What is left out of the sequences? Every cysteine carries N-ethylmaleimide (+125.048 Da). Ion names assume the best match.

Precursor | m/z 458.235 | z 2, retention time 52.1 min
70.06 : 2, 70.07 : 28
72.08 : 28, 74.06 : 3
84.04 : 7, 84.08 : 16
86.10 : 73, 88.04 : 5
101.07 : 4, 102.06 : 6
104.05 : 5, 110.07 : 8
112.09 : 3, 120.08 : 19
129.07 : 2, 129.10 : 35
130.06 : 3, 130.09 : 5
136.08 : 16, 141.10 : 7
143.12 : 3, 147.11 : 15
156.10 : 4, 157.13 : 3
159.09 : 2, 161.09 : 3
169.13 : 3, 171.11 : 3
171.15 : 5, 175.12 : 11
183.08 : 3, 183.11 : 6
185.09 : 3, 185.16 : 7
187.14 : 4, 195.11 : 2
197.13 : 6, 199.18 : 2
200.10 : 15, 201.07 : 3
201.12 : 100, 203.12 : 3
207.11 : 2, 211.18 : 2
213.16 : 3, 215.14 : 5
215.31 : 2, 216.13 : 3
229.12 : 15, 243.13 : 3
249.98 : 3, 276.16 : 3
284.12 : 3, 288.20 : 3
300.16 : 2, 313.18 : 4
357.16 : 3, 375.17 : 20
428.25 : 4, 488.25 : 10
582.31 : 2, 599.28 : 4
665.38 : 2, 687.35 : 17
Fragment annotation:
147.11  y1 +K
375.17  y2 +C
488.25  y3 +L
687.35  y5 +AQ
229.12  b2 +DI
300.16  b3 +A
129.10  y1-H2O
130.09  y1-NH3
357.16  y2-H2O
599.28  y4-NH3
88.04  a1
201.12  a2
200.10  AQ internal
313.18  IAQ internal
84.04  imm. Q-NH3
84.08  imm. K-NH3
86.10  imm. L/I
101.07  imm. Q
Call: DIAQLCK
How sure: confident, 98%
Elemental formula: C39H66N10O13S; Backbone bonds with an ion: 5 of 6; Species: Rattus norvegicus; Precursor neutral mass: 914.455 Da

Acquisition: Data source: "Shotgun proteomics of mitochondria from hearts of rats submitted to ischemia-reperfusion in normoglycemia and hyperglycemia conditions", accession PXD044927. The sample was sourced from Rattus norvegicus. Experimental condition: material: cardiac mitochondria; treatment: ex vivo ischemia-reperfusion; medium: hyperglycemic Krebs-Henseleit buffer. Protein cleavage by trypsin. Analysis was carried out on Q Exactive HF.